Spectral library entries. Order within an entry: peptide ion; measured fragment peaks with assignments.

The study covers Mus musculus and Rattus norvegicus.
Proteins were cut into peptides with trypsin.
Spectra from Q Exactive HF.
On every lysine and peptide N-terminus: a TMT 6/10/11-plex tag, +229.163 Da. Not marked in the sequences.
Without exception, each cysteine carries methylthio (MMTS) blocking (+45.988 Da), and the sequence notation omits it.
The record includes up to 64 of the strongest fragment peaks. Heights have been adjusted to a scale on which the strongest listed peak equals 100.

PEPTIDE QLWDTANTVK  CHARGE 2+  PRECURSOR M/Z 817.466
110.071 5
120.080 4
136.075 4
141.101 3
155.081 4
159.091 27 W immonium
167.054 5
173.149 6
175.118 9
176.159 14
186.152 7
188.159 15
199.071 4
211.177 4
230.169 100 cleaved tag
247.196 15
300.063 5
302.112 5 internal WD
330.232 50 a1
331.218 5
355.068 4
357.065 6
358.227 73 b1
359.211 6
376.274 43 y1
471.310 32 b2
475.344 7 y2
576.389 8 y3
657.391 6 b3
687.351 9
688.354 19
772.415 58 b4
795.460 7
808.463 18 precursor-H2O++
808.959 20 precursor-NH3++
862.518 23 y6
872.478 5
943.504 5
944.505 14 b6
977.544 8 y7
1058.542 9 b7
1163.621 25 y8
1258.661 14 b9
1274.641 6
1276.707 18 y9
1475.810 8
1476.812 21
1477.791 7
1479.825 18
Conf.: very high, 99%

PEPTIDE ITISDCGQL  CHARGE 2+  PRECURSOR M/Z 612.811
120.080 8
122.009 26
132.101 11 y1
141.065 3
152.033 2
159.021 3
169.060 4
173.149 3
175.118 4
185.055 6 internal SD-H2O
186.086 11 internal GQ
186.152 4
187.143 4 internal TI-CO
188.158 5
189.998 4
192.101 4
197.127 18 internal TI-H2O
203.065 6 internal SD
207.024 8 internal CG
215.138 3 internal TI
224.051 5
229.165 3
230.169 73 cleaved tag
237.035 4
237.122 4
242.148 13 y2-H2O
243.132 29 y2-NH3
247.195 7
254.148 4
270.189 3
272.086 5
283.127 6
300.153 10 y3-NH3
301.205 4
315.257 27 a1
335.082 4 internal CGQ
343.252 41 b1
376.274 3
400.272 11
400.311 5
414.288 4
414.734 4
416.304 5 a2
426.288 11 b2-H2O
444.299 53 b2
529.388 10 a3
539.371 8 b3-H2O
552.400 4
557.382 33 b3
561.355 5
616.421 3 a4
626.403 6 b4-H2O
644.414 21 b4
678.353 3
687.456 3
741.428 5 b5-H2O
758.439 4
759.440 100 b5
880.444 4 a6
908.437 24 b6
965.458 15 b7
982.484 3
1065.523 2 a8
1093.517 7 b8
Conf.: very high, 99%

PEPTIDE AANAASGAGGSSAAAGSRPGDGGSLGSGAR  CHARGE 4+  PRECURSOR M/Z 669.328
115.086 7
136.075 6
141.065 12
145.060 13 internal SG
158.091 13 y1-NH3
167.054 46
175.118 17 y1
184.070 7
188.159 6
212.102 7
225.042 28
227.112 6
230.169 75 cleaved tag
239.094 27
279.164 18
285.008 20
287.005 6
299.059 15
301.057 14
301.205 23 b1
314.682 18
331.217 22
341.016 6
344.991 6
349.193 23
355.067 15
357.064 14
359.026 86
359.210 24
361.023 100
372.242 23 b2
377.704 37
420.992 6
422.227 18
429.085 13
431.085 26
450.735 16
458.290 19 a3
460.256 13
479.247 7
486.284 91 b3
488.252 7
506.262 23
529.325 20 a4
557.321 91 b4
628.357 51 b5
665.822 39 y15++
701.341 37 y16++
712.333 7
715.389 22 b6
736.860 42 y17++
754.400 8 b7-H2O
761.387 33 y9
772.366 33
772.877 31
815.895 30 y19++
843.446 18 b8
859.407 17 y20++
887.920 29 y21++
898.421 6
916.432 62 y22++
980.960 8
1023.979 13 y25++
1030.486 19 y12
Conf.: very high, 99%